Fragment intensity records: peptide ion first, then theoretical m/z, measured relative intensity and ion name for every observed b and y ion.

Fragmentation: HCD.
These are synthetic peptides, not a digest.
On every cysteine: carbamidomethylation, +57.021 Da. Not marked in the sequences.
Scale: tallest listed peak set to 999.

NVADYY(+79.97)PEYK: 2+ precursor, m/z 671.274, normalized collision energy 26
147.1128	30	y1
214.1186	440	b2
285.1557	110	b3
310.1761	30	y2
400.1827	40	b4
471.6859	30	y6(2+)
529.1993	20	y7(2+)
536.2715	200	y4
564.7179	30	y8(2+)
614.2521	20	y9(2+)
779.3011	100	y5
942.3645	180	y6
1057.3915	350	y7
1128.4286	999	y8

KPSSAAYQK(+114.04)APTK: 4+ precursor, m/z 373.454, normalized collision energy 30
147.1128	270	y1
173.1103	50	y3(2+)
226.1550	170	b2
248.1605	340	y2
313.1870	50	b3
329.6978	40	y5(2+)
345.2133	999	y3
393.7271	50	y6(2+)
400.2191	250	b4
416.2504	400	y4
471.2562	659	b5
475.2587	40	y7(2+)
538.2802	60	b9(2+)
542.2933	899	b6
658.3882	280	y5
705.3566	150	b7
786.4468	90	y6
833.4152	90	b8
949.5101	40	y7

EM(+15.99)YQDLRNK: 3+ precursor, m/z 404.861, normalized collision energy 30
147.1128	93	y1
261.1557	35	y2
265.6741	999	y4(2+)
277.0853	46	b2
323.1876	174	y5(2+)
387.2169	174	y6(2+)
417.2568	116	y3
468.7485	767	y7(2+)
530.3409	244	y4
542.2662	35	y8(2+)
645.3679	558	y5
773.4265	197	y6

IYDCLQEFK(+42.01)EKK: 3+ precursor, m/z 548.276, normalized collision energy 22
275.2078	10	y2
277.1547	90	b2
546.3084	10	y8(2+)
626.3237	60	y9(2+)
683.8372	999	y10(2+)
721.4243	10	y5
765.3689	899	y11(2+)
850.4669	10	y6

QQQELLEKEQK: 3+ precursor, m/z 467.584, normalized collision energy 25
147.1128	104	y1
257.1244	114	b2
266.6581	104	y4(2+)
275.1714	187	y2
331.1794	156	y5(2+)
385.1830	10	b3
387.7214	541	y6(2+)
404.2140	73	y3
444.2635	708	y7(2+)
508.7848	718	y8(2+)
514.2256	104	b4
532.3090	187	y4
572.8140	999	y9(2+)
627.3097	94	b5
627.8199	114	b10(2+)
636.8433	104	y10(2+)
661.3515	395	y5
740.3937	31	b6
774.4356	208	y6
887.5197	52	y7
1016.5623	10	y8